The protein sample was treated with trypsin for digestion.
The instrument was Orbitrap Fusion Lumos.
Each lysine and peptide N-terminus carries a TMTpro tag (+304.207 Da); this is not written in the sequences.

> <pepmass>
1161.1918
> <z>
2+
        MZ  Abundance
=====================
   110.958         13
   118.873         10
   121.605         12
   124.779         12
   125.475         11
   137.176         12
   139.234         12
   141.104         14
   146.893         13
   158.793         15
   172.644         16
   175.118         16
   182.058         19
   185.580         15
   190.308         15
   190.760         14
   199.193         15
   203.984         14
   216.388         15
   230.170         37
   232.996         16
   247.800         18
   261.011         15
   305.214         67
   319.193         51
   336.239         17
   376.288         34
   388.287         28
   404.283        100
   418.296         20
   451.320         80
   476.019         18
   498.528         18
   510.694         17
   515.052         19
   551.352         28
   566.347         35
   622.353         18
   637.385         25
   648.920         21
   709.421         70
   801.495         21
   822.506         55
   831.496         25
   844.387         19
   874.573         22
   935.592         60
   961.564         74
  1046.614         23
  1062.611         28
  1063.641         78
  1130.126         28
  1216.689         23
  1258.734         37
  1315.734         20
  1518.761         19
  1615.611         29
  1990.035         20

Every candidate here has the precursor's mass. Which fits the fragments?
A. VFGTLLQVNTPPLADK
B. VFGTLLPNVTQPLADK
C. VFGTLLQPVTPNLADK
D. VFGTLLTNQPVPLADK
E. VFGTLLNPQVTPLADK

The answer is C. The b and y ion matches total 10 for A, 8 for B, 12 for C, 8 for D and 8 for E.

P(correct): 99%
Annotated peaks: 404.283 b1 | 451.320 y1 | 1063.641 b7 | 961.564 y6 | 709.421 b4 | 305.214 cleaved tag | 935.592 b6 | 822.506 b5 | 1258.734 y9 | 566.347 y2 | 376.288 a1 | 1062.611 y7 | 551.352 b2 | 637.385 y3 | 1046.614 b7-NH3 | 622.353 int. PVTPNL